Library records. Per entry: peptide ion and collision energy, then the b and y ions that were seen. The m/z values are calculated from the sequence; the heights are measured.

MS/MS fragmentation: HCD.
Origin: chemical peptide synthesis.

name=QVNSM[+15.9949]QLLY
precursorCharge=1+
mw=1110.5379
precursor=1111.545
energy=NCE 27
#Product m/z | rel_int | annotation
182.081 | 2.0 | y1
228.134 | 10.6 | b2
295.165 | 4.1 | y2
342.177 | 18.7 | b3
429.209 | 16.1 | b4
536.308 | 9.6 | y4
576.245 | 79.6 | b5
683.343 | 7.2 | y5
704.303 | 61.9 | b6
770.375 | 3.3 | y6
817.387 | 100.0 | b7
884.418 | 11.7 | y7
930.471 | 67.4 | b8

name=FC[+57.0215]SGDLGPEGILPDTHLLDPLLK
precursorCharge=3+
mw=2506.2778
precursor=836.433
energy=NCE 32
#Product m/z | rel_int | annotation
147.113 | 14.1 | y1
260.197 | 25.5 | y2
308.106 | 46.9 | b2
373.281 | 3.2 | y3
395.138 | 4.6 | b3
470.334 | 100.0 | y4
474.797 | 1.8 | y8^2
525.321 | 3.8 | y9^2
567.187 | 10.7 | b5
582.835 | 1.2 | y10^2
585.361 | 9.6 | y5
631.361 | 11.0 | y11^2
680.271 | 3.7 | b6
687.903 | 4.7 | y12^2
698.445 | 11.1 | y6
737.292 | 4.1 | b7
772.956 | 2.0 | y14^2
811.529 | 7.9 | y7
886.004 | 3.1 | y16^2
914.514 | 2.9 | y17^2
948.588 | 3.1 | y8
971.056 | 0.9 | y18^2
1020.409 | 1.7 | b10
1028.570 | 1.2 | y19^2
1049.635 | 5.8 | y9
1164.662 | 2.2 | y10
1261.715 | 26.9 | y11
1374.799 | 6.9 | y12

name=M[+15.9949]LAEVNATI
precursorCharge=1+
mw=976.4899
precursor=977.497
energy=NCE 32
#Product m/z | rel_int | annotation
261.127 | 100.0 | b2
332.164 | 82.3 | b3
461.206 | 81.4 | b4
560.275 | 12.9 | b5
674.318 | 4.7 | b6
745.355 | 12.9 | b7

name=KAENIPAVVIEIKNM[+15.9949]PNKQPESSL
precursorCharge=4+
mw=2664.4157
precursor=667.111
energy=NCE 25
#Product m/z | rel_int | annotation
132.102 | 50.6 | y1
200.139 | 2.9 | b2
219.134 | 45.9 | y2
306.166 | 10.2 | y3
327.184 | 11.7 | b6^2
362.703 | 8.6 | b7^2
412.237 | 22.4 | b8^2
443.225 | 3.4 | b4
461.771 | 23.0 | b9^2
500.259 | 6.8 | y9^2
518.313 | 7.2 | b10^2
532.261 | 26.3 | y5
556.309 | 42.8 | b5
556.311 | 42.8 | b15^3
581.970 | 11.6 | y15^3
582.835 | 12.2 | b11^2
614.992 | 6.2 | y16^3
694.846 | 10.2 | y12^2
704.045 | 9.8 | y19^3
712.061 | 10.6 | b19^3
724.399 | 73.4 | b7
751.388 | 40.8 | y13^2
787.426 | 25.2 | b21^3
788.415 | 9.4 | y7
815.909 | 73.9 | y14^2
823.467 | 100.0 | b8
833.963 | 10.2 | b15^2
845.448 | 21.4 | b23^3
846.448 | 7.4 | y23^3
872.451 | 95.5 | y15^2
921.985 | 36.7 | y16^2
999.511 | 7.9 | y9

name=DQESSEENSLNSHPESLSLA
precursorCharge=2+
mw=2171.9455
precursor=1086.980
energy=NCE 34
#Product m/z | rel_int | annotation
203.139 | 10.8 | y2
244.093 | 100.0 | b2
373.135 | 47.9 | b3
460.167 | 11.8 | b4
716.383 | 20.7 | y7
940.473 | 9.4 | y9
1054.516 | 16.5 | y10
1167.600 | 8.0 | y11
1254.632 | 8.6 | y12
1368.675 | 9.6 | y13